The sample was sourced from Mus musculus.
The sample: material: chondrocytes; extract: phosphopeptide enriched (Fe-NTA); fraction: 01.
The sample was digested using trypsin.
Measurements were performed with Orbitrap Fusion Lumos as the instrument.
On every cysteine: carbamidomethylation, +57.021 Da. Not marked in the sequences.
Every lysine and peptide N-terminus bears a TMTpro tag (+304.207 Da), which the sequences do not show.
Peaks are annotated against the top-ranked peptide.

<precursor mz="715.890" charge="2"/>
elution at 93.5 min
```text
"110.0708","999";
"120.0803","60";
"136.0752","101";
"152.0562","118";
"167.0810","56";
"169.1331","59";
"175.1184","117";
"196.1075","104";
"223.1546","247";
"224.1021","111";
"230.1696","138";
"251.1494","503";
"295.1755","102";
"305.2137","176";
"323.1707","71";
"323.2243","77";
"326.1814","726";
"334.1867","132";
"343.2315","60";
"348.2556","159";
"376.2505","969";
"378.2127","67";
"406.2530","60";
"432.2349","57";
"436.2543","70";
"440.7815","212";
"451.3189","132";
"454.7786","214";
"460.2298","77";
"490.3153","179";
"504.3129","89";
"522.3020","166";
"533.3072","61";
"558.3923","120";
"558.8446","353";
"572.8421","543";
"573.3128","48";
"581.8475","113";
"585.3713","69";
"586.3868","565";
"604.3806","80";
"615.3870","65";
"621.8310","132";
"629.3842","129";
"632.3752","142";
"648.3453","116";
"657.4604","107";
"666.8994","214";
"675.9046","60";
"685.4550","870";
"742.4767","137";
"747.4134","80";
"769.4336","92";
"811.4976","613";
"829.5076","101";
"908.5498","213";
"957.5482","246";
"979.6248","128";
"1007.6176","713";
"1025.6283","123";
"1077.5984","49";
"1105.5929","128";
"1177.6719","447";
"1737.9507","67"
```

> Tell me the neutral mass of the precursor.
(m/z − 1.00728) × 2 = 1429.765 Da.

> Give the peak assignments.
326.1814 → y3 +HLG
522.3020 → y5 +PV
376.2505 → b1 +A
586.3868 → b3 +PL
685.4550 → b4 +V
742.4767 → b5 +G
1105.5929 → b8 +S(+79.97)PV
621.8310 → b9++ +H
648.3453 → y7-H3PO4
747.4134 → y8-H3PO4
957.5482 → y10-H3PO4
811.4976 → b6-H3PO4
908.5498 → b7-H3PO4
1007.6176 → b8-H3PO4
572.8421 → b9-H3PO4++
629.3842 → b10-H3PO4++
348.2556 → a1
558.3923 → a3
657.4604 → a4
1077.5984 → a8
666.8994 → precursor-H3PO4++
223.1546 → HL-CO internal
251.1494 → HL internal
334.1867 → PVH internal
110.0708 → imm(H)
305.2137 → intact tag

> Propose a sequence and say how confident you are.
* APLVGS(+79.97)PVHLG: secure, 99%